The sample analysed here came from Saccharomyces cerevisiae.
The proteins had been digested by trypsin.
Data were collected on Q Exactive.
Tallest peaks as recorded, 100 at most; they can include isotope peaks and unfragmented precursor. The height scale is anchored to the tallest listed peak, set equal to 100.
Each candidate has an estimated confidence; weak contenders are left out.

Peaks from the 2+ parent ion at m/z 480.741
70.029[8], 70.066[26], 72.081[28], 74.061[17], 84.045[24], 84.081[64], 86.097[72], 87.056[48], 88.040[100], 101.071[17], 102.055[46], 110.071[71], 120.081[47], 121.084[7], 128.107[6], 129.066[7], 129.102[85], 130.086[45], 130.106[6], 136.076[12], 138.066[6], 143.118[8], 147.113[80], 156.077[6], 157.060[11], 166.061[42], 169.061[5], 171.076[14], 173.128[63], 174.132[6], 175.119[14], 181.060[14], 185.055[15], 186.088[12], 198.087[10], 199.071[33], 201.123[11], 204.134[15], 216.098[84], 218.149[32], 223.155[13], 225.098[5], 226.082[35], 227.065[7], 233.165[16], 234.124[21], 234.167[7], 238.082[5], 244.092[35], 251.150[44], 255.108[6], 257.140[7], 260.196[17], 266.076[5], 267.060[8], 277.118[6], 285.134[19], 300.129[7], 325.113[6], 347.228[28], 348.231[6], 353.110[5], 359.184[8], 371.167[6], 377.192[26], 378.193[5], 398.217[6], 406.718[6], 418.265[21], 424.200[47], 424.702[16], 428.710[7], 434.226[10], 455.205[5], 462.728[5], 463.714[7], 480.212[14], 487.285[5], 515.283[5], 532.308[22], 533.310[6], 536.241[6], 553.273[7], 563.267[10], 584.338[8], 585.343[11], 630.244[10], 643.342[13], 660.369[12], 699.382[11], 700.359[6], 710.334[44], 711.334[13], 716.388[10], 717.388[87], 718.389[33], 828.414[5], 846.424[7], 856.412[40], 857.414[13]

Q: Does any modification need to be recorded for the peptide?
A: No modification to report.

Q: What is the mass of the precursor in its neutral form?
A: It is 959.467 Da, since (m/z − 1.00728) × 2 gives that value.

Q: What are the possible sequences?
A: IHFESEAK
Estimated probability: 99%

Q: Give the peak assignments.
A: 84.05 immonium E-H2O, 84.08 immonium K-NH3, 86.10 immonium L/I, 102.06 immonium E, 110.07 immonium H, 120.08 immonium F, 121.08 immonium F iso1, 129.10 y1-H2O, 130.09 y1-NH3, 130.11 y1-H2O iso1, 147.11 y1, 201.12 y2-NH3, 218.15 y2, 223.16 a2, 251.15 b2, 398.22 b3, 424.20 y7++, 424.70 y7++ iso1, 434.23 y4, 563.27 y5, 710.33 y6, 711.33 y6 iso1

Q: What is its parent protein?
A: Protein BCP1 (BCP1, Q06338), residues 247 to 254.

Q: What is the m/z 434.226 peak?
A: Assignment for m/z 434.226: y4, i.e. the last 4 residues (SEAK), charge 1+.